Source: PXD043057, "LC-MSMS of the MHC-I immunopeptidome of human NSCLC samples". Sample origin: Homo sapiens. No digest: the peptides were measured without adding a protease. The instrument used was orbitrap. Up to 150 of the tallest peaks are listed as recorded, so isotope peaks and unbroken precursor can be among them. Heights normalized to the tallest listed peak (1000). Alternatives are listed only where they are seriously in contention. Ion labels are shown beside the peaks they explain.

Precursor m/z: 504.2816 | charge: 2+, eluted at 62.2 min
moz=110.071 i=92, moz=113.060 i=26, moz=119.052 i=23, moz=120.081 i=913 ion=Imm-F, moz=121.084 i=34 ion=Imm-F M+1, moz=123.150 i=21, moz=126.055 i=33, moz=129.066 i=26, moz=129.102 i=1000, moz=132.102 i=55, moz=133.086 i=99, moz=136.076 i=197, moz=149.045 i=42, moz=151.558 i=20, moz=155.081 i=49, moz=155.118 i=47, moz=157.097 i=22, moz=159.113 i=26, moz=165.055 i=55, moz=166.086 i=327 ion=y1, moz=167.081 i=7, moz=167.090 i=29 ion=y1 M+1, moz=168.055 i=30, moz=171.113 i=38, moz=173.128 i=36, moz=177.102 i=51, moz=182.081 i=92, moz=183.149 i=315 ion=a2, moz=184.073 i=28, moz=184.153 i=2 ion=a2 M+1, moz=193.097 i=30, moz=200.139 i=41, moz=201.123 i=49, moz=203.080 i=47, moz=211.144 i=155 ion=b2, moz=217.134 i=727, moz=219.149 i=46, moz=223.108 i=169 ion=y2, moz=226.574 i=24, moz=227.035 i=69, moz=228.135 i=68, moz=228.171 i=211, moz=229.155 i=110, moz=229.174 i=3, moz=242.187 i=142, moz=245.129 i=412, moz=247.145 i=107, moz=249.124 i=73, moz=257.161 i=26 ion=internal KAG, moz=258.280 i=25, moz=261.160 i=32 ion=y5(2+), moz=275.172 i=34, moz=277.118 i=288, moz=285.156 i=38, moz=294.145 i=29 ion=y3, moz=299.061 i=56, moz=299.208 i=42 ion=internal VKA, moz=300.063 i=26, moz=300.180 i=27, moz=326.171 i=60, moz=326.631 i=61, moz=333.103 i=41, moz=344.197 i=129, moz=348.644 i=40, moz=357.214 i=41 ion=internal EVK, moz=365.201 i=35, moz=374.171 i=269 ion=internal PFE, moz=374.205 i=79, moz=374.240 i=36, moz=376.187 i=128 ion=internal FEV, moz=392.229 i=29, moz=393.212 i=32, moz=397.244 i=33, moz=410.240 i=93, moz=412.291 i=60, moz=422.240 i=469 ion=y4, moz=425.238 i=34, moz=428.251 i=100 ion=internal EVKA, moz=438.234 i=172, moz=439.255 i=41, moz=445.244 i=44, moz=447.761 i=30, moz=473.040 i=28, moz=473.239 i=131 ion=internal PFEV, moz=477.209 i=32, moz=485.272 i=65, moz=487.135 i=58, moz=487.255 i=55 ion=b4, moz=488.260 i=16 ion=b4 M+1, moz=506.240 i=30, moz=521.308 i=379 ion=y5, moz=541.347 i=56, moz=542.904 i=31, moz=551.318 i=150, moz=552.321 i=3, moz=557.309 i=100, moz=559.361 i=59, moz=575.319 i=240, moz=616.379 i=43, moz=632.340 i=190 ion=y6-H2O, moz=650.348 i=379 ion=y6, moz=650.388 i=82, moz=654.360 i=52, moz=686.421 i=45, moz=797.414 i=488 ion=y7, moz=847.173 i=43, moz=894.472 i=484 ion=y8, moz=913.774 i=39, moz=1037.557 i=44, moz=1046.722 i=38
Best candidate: LPFEVKAGF, probability 99%
Modifications: none
Molecular formula: C50H74N10O12
Precursor error: -0.1 ppm
Share of listed intensity explained: 42%
Cleavages seen: 8 of 8
Protein: Intermembrane lipid transfer protein VPS13D (VPS13D, Q5THJ4)
Location: 52-60
Organism: Homo sapiens
Neutral mass: 1006.549 Da
Order taken from the database: none